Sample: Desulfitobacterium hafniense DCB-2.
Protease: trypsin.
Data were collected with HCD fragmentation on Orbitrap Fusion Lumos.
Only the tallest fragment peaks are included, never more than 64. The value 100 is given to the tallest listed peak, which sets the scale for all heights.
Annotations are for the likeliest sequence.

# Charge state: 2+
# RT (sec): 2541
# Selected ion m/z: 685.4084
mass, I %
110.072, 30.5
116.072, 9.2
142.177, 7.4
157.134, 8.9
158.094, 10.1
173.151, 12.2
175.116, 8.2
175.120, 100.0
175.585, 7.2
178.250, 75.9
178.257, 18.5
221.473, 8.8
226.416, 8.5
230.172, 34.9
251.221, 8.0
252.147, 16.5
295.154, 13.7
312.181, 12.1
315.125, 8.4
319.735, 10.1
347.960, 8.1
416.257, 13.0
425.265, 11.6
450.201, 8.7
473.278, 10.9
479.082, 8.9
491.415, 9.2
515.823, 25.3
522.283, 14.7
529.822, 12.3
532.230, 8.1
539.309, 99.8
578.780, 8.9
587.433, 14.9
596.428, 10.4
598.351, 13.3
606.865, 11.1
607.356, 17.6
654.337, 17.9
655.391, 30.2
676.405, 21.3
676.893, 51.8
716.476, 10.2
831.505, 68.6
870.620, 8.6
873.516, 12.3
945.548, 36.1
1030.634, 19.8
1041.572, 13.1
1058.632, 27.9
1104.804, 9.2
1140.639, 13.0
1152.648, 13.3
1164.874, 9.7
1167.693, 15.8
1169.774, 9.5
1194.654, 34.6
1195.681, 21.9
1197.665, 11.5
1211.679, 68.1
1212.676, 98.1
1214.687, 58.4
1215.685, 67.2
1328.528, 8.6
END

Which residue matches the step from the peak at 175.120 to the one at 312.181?
The observed gap, 137.061, agrees with the residue mass of histidine (H), 137.059.

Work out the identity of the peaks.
{"175.120": "y1+ +R", "312.181": "y2+ +H", "425.265": "y3+ +L", "539.309": "y4+ +N", "654.337": "y5+ +D", "587.433": "b1+ +(+229.16)-K(+229.16)", "716.476": "b2+ +E", "831.505": "b3+ +D", "945.548": "b4+ +N", "473.278": "b4++", "1058.632": "b5+ +L", "529.822": "b5++", "598.351": "b6++ +H", "158.094": "y1-NH3+", "295.154": "y2-NH3+", "522.283": "y4-NH3+", "1030.634": "a5+", "676.405": "precursor-H2O++", "676.893": "precursor-NH3++", "110.072": "Imm-H", "230.172": "whole tag"}

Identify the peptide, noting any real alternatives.
(+229.16)-K(+229.16)EDNLHR
Conf.: very high
Alternative assignments: none in contention

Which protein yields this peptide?
Ribonuclease Y (rny, Q24W62), residues 119 to 125.

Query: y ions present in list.
y1, y2, y3, y4 and y5.

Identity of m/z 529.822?
Ion: b5++. m/z: 529.822. Corresponds to the first 5 residues (KEDNL), charge 2+.